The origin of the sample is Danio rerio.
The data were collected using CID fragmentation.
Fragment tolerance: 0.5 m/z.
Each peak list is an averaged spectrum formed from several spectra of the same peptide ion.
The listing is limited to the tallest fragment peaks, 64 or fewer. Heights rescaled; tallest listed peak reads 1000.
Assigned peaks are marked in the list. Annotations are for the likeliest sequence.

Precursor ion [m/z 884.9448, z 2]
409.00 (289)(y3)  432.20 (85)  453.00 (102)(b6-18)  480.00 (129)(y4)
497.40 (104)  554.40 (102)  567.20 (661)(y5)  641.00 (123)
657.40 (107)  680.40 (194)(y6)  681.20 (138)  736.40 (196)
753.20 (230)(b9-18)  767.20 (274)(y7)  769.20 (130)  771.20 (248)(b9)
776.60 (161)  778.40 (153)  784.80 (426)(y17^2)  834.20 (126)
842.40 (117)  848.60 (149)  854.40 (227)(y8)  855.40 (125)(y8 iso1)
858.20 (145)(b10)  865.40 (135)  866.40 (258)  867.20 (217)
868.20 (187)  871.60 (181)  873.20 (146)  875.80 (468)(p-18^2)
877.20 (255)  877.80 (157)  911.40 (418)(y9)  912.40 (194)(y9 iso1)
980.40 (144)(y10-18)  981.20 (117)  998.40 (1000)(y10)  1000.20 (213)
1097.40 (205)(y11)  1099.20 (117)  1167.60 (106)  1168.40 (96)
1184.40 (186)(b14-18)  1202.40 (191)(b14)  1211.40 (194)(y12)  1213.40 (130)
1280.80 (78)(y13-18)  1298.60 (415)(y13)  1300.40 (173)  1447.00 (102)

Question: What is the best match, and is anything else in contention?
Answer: TVGGGVSNVSGSSISASFR
Est. probability: 0.99

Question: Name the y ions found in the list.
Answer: y3, y4, y5, y6, y7, y8, y9, y10, y11, y12, y13 and y17.